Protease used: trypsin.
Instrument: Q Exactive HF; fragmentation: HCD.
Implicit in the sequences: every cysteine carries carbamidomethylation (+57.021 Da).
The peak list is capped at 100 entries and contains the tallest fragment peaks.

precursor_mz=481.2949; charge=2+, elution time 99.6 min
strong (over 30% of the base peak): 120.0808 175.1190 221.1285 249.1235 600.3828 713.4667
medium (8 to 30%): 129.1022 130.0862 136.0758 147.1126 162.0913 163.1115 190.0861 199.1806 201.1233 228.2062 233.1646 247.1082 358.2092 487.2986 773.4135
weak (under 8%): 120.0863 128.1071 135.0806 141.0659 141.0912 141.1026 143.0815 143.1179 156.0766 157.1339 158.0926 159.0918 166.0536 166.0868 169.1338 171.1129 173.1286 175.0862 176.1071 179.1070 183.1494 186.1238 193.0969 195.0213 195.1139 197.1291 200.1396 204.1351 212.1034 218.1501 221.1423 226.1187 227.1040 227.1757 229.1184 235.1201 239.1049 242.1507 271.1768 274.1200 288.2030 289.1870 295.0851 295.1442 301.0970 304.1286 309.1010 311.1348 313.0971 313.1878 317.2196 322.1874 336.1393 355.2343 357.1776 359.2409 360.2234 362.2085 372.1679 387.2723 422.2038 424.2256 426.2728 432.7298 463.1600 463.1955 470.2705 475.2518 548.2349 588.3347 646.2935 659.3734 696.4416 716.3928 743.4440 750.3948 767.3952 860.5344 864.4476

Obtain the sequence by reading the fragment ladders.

The uncharged mass of the precursor at m/z 481.2949 (2+) is 960.575 Da.

y ladder as read from the C-terminus, with water plus a proton (19.018) as the base:
y1 175.1190: +156.1012 = R
y2 288.2030: +113.0840 = L/I
y3 359.2409: +71.0379 = A
y4 487.2986: +128.0577 = Q
y5 600.3828: +113.0842 = L/I
y6 713.4667: +113.0839 = L/I
y7 860.5344: +147.0677 = F
From the end of the y ladder to the whole peptide (MH+): 101.05 = T

Take a proton (1.007) as the start and read the b series from the N-terminus:
b2 249.1235: +248.1162 = a gap that may be F + T (this step gives no order)
b3 362.2085: +113.0850 = L/I

The sequence assigned to this spectrum is TFLLQAIR, and its computed mass is 960.576 Da. The mass differences alone cannot distinguish L from I.

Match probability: 99%
Assigned peaks: 120.0808 is imm(F), 158.0926 is y1-NH3+, 175.1190 is y1+, 199.1806 is internal-LL-CO, 221.1285 is a2+, 227.1757 is internal-LL, 242.1507 is internal-LQ, 249.1235 is b2+, 271.1768 is y2-NH3+, 288.2030 is y2+, 313.1878 is internal-LQA, 355.2343 is internal-LLQ, 359.2409 is y3+, 362.2085 is b3+, 426.2728 is internal-LLQA, 470.2705 is y4-NH3+, 487.2986 is y4+, 600.3828 is y5+, 696.4416 is y6-NH3+, 713.4667 is y6+, 860.5344 is y7+